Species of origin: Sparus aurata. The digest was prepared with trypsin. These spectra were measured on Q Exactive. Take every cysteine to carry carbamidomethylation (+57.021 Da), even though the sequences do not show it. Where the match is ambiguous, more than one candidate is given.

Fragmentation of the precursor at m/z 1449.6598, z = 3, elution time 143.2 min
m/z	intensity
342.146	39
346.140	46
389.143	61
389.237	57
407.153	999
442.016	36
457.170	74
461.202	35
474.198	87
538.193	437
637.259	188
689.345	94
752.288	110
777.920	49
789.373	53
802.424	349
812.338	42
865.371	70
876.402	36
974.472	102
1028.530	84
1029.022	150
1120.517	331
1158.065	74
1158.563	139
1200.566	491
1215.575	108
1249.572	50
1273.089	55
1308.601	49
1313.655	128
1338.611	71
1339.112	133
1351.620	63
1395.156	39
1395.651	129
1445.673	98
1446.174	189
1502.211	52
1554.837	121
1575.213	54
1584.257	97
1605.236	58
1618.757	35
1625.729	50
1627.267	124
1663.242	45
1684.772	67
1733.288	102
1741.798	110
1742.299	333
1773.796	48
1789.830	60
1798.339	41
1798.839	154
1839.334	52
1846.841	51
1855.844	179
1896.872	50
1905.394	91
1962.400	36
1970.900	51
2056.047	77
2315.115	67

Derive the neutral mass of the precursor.
(m/z − 1.00728) × 3 = 4345.958 Da.

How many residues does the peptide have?
The peptide is 38 residues long.

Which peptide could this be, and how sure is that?
DYQMVDINDSYLTLMDDSGDTREDLKLPEGDLGQDIEK 0.99

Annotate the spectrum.
346.14: internal MVD | 389.14: b3-18 | 389.24: y3 | 407.15: b3 | 461.20: internal TLMD | 474.20: internal QMVD | 538.19: b4 | 637.26: b5 | 689.35: y6 | 752.29: b6 | 777.92: y14^2+ | 802.42: y7 | 865.37: b7 | 974.47: y9 | 1028.53: y18^2+ | 1158.07: y21^2+ | 1158.56: y21^2+ 13C | 1200.57: y11 | 1215.58: y22^2+ | 1273.09: y23^2+ | 1313.66: y12 | 1338.61: y24^2+ | 1339.11: y24^2+ 13C | 1395.16: y25^2+ | 1445.67: y26^2+ | 1446.17: y26^2+ 13C | 1502.21: y27^2+ | 1554.84: y14 | 1575.21: y28-17^2+ | 1618.76: y29-17^2+ | 1627.27: y29^2+ | 1684.77: y30^2+ | 1733.29: y31-17^2+ | 1741.80: y31^2+ | 1742.30: y31^2+ 13C | 1789.83: y32-17^2+ | 1798.34: y32^2+ | 1798.84: y32^2+ 13C | 1846.84: y33-18^2+ | 1855.84: y33^2+ | 1896.87: y34-17^2+ | 1905.39: y34^2+ | 1962.40: y35-17^2+ | 1970.90: y35^2+ | 2056.05: y18 | 2315.12: y21

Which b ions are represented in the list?
b3, b4, b5, b6 and b7.

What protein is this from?
Eukaryotic translation initiation factor 5A (eif5a2, A0A671YVD4), residues 89 to 126.

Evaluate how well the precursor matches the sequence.
We calculate m/z 1449.6649, so the error is -3.5 ppm.

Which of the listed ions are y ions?
y3, y6, y7, y9, y11, y12, y14, y18, y21, y22, y23, y24, y25, y26, y27, y29, y30, y31, y32, y33, y34 and y35.